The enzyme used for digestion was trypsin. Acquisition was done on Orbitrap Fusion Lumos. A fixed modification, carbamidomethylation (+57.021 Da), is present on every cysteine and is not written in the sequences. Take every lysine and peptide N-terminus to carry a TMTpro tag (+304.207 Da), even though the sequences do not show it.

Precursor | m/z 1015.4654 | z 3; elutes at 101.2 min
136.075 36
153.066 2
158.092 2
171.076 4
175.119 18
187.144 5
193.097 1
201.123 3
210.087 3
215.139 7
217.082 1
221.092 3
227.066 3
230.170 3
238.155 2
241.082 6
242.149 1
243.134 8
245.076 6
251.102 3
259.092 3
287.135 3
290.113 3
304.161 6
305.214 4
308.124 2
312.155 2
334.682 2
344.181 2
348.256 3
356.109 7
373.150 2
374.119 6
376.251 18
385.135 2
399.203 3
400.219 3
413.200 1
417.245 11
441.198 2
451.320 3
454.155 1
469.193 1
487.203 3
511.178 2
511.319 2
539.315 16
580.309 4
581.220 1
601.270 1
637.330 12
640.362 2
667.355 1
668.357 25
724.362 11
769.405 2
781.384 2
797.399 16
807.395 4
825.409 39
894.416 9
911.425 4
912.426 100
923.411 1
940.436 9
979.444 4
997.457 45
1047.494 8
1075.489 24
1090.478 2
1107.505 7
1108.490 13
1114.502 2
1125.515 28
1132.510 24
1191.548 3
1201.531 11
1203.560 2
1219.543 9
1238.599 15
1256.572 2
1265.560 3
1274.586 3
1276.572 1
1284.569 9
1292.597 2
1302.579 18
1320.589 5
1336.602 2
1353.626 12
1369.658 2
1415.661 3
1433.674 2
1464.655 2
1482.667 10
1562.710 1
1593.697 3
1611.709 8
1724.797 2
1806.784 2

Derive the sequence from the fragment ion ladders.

A precursor at m/z 1015.4654 with charge 3+ means a neutral mass of 3043.374 Da.

y series from the C-terminal end, starting value H2O + H+ (19.018):
y1 175.119: +156.101 = R
y2 304.161: +129.042 = E
y3 417.245: +113.084 = L/I
y4 580.309: +163.064 = Y
y5 637.330: +57.021 = G
y6 724.362: +87.032 = S
y7 825.409: +101.047 = T
y8 940.436: +115.027 = D
y9 997.457: +57.021 = G
y10 1125.515: +128.058 = Q
y11 1238.599: +113.084 = L/I
y12 1353.626: +115.027 = D
y13 1482.667: +129.041 = E
y14 1611.709: +129.042 = E
y15 1724.797: +113.088 = L/I
Whole peptide (MH+) minus the last y ion: 1319.58 = residues not identified by this step

From the N-terminus, the b series, with one proton (1.007) as its origin:
b1 376.251: +375.244 = A with the terminal +304.21
b2 539.315: +163.064 = Y
b3 668.357: +129.042 = E
b4 797.399: +129.042 = E
b5 912.426: +115.027 = D
b6 1075.489: +163.063 = Y
b7 1132.510: +57.021 = G
b8 1219.543: +87.033 = S
b9 1320.589: +101.046 = T
b10 1433.674: +113.085 = L/I
b11 1562.710: +129.036 = E
b13 1806.784: +244.074 = maybe D + E, or M(+15.99) + P; order not shown

This spectrum was matched to AYEEDYGSTLEEDIQGDTSGYLER, which has a computed mass of 3043.374 Da. The mass differences alone cannot distinguish L from I.

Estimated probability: 0.99
Ion assignments: 136.075 is imm Y, 158.092 is y1-NH3+, 175.119 is y1+, 187.144 is int. TL-CO, 193.097 is int. YG-CO, 215.139 is int. TL, 217.082 is int. DT, 221.092 is int. YG, 227.066 is int. ED-H2O, 241.082 is int. EE-H2O, 242.149 is int. IQ, 243.134 is int. LE, 245.076 is int. ED, 259.092 is int. EE, 287.135 is y2-NH3+, 290.113 is int. YGS-H2O, 304.161 is y2+, 305.214 is whole tag, 308.124 is int. YGS, 344.181 is int. TLE, 348.256 is a1+, 356.109 is int. EED-H2O, 374.119 is int. EED, 376.251 is b1+, 400.219 is y3-NH3+, 417.245 is y3+, 487.203 is int. LEED, 511.319 is a2+, 539.315 is b2+, 580.309 is y4+, 637.330 is y5+, 640.362 is a3+, 668.357 is b3+, 724.362 is y6+, 769.405 is a4+, 797.399 is b4+, 807.395 is y7-H2O+, 825.409 is y7+, 894.416 is b5-H2O+, 912.426 is b5+, 923.411 is y8-NH3+, 940.436 is y8+, 979.444 is y9-H2O+, 997.457 is y9+, 1047.494 is a6+, 1075.489 is b6+, 1107.505 is y10-H2O+, 1108.490 is y10-NH3+, 1114.502 is b7-H2O+, 1125.515 is y10+, 1132.510 is b7+, 1191.548 is a8+, 1201.531 is b8-H2O+, 1219.543 is b8+, 1238.599 is y11+, 1292.597 is a9+, 1302.579 is b9-H2O+, 1320.589 is b9+, 1336.602 is y12-NH3+, 1353.626 is y12+, 1415.661 is b10-H2O+, 1433.674 is b10+, 1464.655 is y13-H2O+, 1482.667 is y13+, 1562.710 is b11+, 1593.697 is y14-H2O+, 1611.709 is y14+, 1724.797 is y15+, 1806.784 is b13+